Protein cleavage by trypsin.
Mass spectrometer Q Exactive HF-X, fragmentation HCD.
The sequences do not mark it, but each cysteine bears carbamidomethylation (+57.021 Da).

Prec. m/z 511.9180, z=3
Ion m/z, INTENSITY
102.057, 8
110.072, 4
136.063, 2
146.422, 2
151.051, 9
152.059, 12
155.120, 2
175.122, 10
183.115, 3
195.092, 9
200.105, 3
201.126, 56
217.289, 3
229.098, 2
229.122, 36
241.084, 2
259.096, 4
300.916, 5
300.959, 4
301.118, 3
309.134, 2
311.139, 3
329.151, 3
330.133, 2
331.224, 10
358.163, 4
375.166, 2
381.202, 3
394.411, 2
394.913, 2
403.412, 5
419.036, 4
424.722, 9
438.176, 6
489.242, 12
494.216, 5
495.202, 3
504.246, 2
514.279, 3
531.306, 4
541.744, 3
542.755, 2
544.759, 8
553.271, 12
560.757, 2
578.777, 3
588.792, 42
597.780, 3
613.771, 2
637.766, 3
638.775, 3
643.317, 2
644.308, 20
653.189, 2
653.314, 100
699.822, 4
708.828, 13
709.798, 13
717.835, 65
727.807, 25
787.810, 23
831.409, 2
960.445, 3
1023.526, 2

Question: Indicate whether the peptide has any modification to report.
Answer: No, none to report.

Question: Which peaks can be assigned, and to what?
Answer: 102.057 immonium E | 175.122 y(1) | 200.105 internal AQ | 201.126 a(2) | 229.122 b(2) | 241.084 internal EE-H2O | 259.096 internal EE | 311.139 internal EAQ-H2O | 329.151 internal EAQ | 330.133 internal EEA | 331.224 y(2) | 358.163 b(3) | 381.202 y(6) 2+ | 424.722 y(7) 2+ | 489.242 y(8) 2+ | 514.279 y(4)-NH3 | 531.306 y(4) | 544.759 y(9)-NH3 2+ | 553.271 y(9) 2+ | 588.792 y(10) 2+ | 643.317 y(5)-NH3 | 644.308 y(11)-H2O 2+ | 653.314 y(11) 2+ | 708.828 y(12)-H2O 2+ | 717.835 y(12) 2+ | 831.409 y(7)-NH3 | 960.445 y(8)-NH3

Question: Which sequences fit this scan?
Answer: VEEAQESTEAERR (firm, 99%)

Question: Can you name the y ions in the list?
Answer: y1, y2, y4, y6, y7, y8, y9, y10, y11 and y12.

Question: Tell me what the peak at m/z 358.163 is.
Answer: The ion b(3) accounts for m/z 358.163: the first 3 residues (VEE), charge 1+.